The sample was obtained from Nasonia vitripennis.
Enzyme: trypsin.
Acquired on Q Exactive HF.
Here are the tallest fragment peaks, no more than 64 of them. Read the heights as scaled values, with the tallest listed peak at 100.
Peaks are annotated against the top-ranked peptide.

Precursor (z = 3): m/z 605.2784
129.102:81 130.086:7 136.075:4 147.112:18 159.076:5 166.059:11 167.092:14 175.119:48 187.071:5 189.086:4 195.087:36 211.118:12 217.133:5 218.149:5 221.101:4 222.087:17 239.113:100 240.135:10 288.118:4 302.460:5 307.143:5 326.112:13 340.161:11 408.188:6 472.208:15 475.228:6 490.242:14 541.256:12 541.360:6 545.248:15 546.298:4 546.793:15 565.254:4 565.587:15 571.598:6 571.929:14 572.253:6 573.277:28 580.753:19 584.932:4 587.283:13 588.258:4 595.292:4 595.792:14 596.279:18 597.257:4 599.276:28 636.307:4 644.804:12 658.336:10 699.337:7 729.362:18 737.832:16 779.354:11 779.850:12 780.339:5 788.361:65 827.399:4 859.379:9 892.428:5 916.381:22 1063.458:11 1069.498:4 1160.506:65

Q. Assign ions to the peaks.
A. internal-TG = 159.08; y1 = 175.12; internal-GE = 187.07; a2 = 211.12; b2-H2O = 221.10; b2 = 239.11; internal-TGE = 288.12; b3 = 340.16; y3 = 472.21; y14 3+ = 571.60; y9 2+ = 580.75; prec-H2O 3+ = 599.28; b6-H2O = 636.31; y10 2+ = 644.80; y5 = 699.34; y12 2+ = 737.83; y13-H2O 2+ = 779.35; y13-NH3 2+ = 779.85; y13 2+ = 788.36; y7 = 916.38; y8 = 1063.46; y9 = 1160.51

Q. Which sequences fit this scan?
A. THTGEKPFGC[+57.0215]NIC[+57.0215]HR
Match confidence: 99%